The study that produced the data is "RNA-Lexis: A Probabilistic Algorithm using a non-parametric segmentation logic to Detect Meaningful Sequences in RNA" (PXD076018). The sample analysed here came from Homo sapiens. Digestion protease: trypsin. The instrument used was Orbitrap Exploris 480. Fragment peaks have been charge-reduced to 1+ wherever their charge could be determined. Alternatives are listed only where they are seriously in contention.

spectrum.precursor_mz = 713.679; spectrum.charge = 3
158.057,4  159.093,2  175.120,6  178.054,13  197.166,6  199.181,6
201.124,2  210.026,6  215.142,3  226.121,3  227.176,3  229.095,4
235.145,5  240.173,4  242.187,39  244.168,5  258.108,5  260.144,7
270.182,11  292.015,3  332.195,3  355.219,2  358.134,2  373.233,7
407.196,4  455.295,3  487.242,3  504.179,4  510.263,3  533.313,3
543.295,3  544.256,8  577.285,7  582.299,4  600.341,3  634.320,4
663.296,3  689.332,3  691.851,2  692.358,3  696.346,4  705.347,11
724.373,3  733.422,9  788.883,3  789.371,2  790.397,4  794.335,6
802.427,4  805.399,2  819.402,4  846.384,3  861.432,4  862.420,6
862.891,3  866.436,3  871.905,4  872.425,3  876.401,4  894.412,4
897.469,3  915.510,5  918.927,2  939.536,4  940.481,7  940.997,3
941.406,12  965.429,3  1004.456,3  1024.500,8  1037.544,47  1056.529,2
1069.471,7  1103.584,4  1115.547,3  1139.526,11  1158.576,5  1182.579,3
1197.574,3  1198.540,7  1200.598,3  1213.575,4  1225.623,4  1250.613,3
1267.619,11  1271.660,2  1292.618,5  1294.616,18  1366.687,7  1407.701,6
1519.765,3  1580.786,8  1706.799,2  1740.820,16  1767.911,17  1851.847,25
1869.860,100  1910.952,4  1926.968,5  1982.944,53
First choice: (+57.02)-VIEC(+57.02)DVVKDYAFVHMEK
P(correct): 0.75
What each peak is: a2 242.187, b2 270.182, y3 407.196, internal-EC(+57.02)DV 504.179, y4 544.256, y10(2+) 634.320, y12-H2O(2+) 724.373, y6 790.397, y7 861.432, b7 872.425, y8 1024.500, b9 1115.547, y9 1139.526, y10 1267.619, y11 1366.687, y13 1580.786, y14 1740.820, y15-H2O 1851.847, y15 1869.860, y16 1982.944